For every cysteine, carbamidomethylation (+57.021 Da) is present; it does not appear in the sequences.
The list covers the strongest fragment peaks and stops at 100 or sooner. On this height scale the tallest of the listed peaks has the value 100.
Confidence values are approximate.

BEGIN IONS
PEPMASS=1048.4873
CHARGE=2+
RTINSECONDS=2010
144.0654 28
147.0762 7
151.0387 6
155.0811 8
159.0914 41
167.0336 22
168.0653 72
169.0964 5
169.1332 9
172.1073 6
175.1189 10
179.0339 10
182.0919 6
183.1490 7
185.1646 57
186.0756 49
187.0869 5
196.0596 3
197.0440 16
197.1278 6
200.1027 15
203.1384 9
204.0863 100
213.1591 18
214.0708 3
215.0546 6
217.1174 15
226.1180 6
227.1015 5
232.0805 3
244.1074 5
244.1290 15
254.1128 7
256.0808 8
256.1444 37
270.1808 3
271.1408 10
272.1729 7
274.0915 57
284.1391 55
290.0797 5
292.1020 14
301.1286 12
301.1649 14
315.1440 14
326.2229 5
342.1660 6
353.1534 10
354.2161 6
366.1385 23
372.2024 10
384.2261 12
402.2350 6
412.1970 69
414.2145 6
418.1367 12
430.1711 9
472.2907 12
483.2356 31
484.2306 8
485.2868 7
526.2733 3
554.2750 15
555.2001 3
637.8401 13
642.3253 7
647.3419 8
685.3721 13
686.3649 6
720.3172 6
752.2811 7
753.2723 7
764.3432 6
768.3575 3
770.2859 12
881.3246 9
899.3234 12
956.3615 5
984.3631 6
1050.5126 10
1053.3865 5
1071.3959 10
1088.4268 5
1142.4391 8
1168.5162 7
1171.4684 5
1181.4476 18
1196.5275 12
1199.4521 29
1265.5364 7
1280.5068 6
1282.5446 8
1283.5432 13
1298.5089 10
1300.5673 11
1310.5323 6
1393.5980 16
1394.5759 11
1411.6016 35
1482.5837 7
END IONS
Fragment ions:
y2 +AL	203.1384
y4 +QA	402.2350
y6 +PW	685.3721
b2 +IV	213.1591
b3 +G	270.1808
b6 +GWE	642.3253
b10	1196.5275
b11 +S	1283.5432
b12 +Q	1411.6016
y4-H2O	384.2261
b11-H2O	1265.5364
b12-H2O	1393.5980
b12-NH3	1394.5759
a2	185.1646
a10	1168.5162
imm. W	159.0914
Possible peptides:
- IVGGWECEQHSQPWQAAL (confidence 85%)
Calculated monoisotopic mass: 2094.9582 Da
Protein's organism: Homo sapiens
Stretches of unproven order: I1-V2, G4-E6, C7-H10, P13-W14, Q15-A16, A17-L18

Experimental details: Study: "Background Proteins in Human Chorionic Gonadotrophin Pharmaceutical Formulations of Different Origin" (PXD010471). The biological material was derived from Homo sapiens. Digest: trypsin. Fragment spectra were generated by HCD and measured on Q Exactive.